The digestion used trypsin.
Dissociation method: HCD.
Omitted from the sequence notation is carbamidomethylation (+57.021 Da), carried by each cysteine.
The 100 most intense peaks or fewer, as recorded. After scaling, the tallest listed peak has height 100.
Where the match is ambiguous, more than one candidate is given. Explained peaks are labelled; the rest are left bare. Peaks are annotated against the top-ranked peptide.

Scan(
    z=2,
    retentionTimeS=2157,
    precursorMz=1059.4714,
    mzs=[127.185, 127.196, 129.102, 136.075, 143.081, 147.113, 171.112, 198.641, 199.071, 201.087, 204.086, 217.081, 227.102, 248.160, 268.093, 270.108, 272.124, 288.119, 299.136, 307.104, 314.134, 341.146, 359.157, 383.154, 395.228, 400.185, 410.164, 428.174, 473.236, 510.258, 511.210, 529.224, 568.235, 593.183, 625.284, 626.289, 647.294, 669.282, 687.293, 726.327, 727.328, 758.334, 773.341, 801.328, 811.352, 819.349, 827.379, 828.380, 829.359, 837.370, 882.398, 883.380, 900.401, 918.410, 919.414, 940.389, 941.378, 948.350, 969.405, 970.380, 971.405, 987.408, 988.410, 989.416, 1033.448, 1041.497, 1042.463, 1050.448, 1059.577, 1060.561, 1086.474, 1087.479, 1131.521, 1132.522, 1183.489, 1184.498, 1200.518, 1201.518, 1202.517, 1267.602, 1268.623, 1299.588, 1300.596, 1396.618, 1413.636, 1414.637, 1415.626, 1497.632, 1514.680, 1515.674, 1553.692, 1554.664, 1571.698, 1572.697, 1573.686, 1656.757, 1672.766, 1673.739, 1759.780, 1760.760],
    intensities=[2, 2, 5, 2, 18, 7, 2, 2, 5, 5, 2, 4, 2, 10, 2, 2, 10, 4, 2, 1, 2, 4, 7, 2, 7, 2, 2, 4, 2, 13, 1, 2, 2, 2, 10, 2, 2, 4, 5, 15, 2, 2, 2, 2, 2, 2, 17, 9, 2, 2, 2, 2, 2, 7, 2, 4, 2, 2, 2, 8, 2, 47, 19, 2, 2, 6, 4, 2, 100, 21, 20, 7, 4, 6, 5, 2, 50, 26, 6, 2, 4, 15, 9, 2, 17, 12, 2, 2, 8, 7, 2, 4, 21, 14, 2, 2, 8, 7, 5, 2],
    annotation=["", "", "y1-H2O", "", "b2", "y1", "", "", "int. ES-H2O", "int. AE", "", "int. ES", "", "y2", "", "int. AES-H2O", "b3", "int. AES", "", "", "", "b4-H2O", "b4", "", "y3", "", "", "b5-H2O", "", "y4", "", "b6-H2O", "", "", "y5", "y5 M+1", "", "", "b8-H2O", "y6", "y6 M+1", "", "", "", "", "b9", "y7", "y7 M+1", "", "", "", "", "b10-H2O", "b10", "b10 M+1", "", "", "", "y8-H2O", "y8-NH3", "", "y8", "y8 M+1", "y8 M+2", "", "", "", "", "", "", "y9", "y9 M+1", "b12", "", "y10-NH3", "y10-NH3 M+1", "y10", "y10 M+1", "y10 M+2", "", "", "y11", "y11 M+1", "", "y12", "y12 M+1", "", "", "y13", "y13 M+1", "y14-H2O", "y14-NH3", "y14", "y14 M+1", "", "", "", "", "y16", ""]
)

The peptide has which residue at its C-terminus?
Lysine (K)

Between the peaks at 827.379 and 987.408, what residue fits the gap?
Difference 160.029, in line with cysteine (C) with carbamidomethylation (residue mass 160.031).

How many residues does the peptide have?
20 residues long.

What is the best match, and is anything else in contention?
- AAESSTGTNVNVCTTDDFTK, firm, 99%

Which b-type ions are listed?
b2, b3, b4, b9, b10 and b12.

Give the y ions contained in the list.
y1, y2, y3, y4, y5, y6, y7, y8, y9, y10, y11, y12, y13, y14 and y16.

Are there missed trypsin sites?
No missed sites.

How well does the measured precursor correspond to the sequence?
We calculate m/z 1059.4682, so the error is +3.0 ppm.